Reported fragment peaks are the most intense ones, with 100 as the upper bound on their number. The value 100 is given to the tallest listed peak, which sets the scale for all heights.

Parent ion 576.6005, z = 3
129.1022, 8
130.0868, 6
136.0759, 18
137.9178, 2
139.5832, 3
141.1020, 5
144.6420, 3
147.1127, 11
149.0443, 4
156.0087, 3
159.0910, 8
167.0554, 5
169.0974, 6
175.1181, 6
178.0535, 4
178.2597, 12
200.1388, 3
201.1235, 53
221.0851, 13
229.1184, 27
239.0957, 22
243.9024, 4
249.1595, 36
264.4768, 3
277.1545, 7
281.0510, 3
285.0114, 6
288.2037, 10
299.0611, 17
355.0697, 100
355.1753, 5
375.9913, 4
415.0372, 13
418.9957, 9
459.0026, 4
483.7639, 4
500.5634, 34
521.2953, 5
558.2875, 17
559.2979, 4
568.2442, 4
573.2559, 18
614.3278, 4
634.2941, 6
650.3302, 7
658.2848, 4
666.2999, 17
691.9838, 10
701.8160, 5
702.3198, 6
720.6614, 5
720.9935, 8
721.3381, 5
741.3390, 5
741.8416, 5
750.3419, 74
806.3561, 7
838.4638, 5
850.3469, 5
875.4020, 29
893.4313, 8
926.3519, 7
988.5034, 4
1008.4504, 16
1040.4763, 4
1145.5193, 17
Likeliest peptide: VEPAWHDQDETSSVK (99%)
Modifications: none; Chemical formula: C74H110N20O28; Theoretical neutral mass: 1726.7798 Da; Precursor error: -0.1 ppm; Share of listed intensity explained: 47%; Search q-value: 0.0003; From protein: La-related protein 1 (Larp1, Q6ZQ58); Protein's organism: Mus musculus; Observed mass: 1726.780 Da; Order taken from the database: V1-E2, Q8-D9, T11-V14
Peak annotations: 147.1127 = y1, 521.2953 = y5, 650.3302 = y6, 893.4313 = y8, 1008.4504 = y9, 1145.5193 = y10, 573.2559 = y10^2, 666.2999 = y11^2, 701.8160 = y12^2, 750.3419 = y13^2, 500.5634 = y13^3, 229.1184 = b2, 129.1022 = y1-H2O, 130.0868 = y1-NH3, 875.4020 = y8-H2O, 741.3390 = y13-H2O^2, 741.8416 = y13-NH3^2, 806.3561 = y14-NH3^2, 201.1235 = a2, 355.1753 = PAW internal, 159.0910 = immonium W, 702.3198 = y12^2 M+1

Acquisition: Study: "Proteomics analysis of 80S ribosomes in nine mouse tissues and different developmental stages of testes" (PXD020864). Sample organism: Mus musculus. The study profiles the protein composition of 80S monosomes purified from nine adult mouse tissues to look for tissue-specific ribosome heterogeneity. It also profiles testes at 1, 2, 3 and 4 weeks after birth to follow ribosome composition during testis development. Recorded for this sample: material: testis; time: 4 weeks postnatal; extract: 80S ribosome (monosome) proteins. Protein cleavage by trypsin. The measurements used Orbitrap Fusion Lumos as the mass spectrometer and HCD for fragmentation.